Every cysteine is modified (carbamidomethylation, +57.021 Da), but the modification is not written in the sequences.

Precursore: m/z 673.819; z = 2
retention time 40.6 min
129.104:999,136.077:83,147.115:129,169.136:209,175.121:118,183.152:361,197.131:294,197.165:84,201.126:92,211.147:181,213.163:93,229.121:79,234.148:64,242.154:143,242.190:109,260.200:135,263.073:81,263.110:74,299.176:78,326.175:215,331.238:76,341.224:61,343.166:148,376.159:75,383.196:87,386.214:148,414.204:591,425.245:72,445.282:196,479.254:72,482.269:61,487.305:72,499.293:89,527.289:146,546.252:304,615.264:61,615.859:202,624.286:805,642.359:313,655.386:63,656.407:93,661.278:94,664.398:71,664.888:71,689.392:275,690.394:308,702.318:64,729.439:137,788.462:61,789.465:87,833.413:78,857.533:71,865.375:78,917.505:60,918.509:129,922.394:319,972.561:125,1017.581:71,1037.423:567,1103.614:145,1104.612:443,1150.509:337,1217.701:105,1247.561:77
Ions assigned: a(2) (169.136); y(1) (175.121); b(2) (197.131); int(PLD) (326.175); int(LDGG) (343.166); int(PLDG) (383.196); b(4) (425.245); b(5) (482.269); y(4) (546.252); y(11)^2 (624.286); y(5) (661.278); y(7) (865.375); y(8) (922.394); y(9) (1037.423); y(10) (1150.509); y(11) (1247.561)
Leading candidate: VPLDGGFDCPNR
Posterior probability: 99%
Chemical formula: C57H87N17O19S | Theoretical neutral mass: 1345.6085 Da | Bonds covered: 8 of 11 | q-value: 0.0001 | Measured neutral mass: 1345.623 Da
Another precursor seems to contribute: M[Oxidation]DIDKLEAQIR, charge 2, m/z 674.36; its peaks: b(2) (263.073); b(3) (376.159); y(4) (487.305); y(6) (729.439); y(7) (857.533); y(8) (972.561)

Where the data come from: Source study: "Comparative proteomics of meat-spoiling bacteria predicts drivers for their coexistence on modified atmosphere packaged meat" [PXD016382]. Protease: trypsin. MS2 spectra: HCD, acquired on Q Exactive HF-X.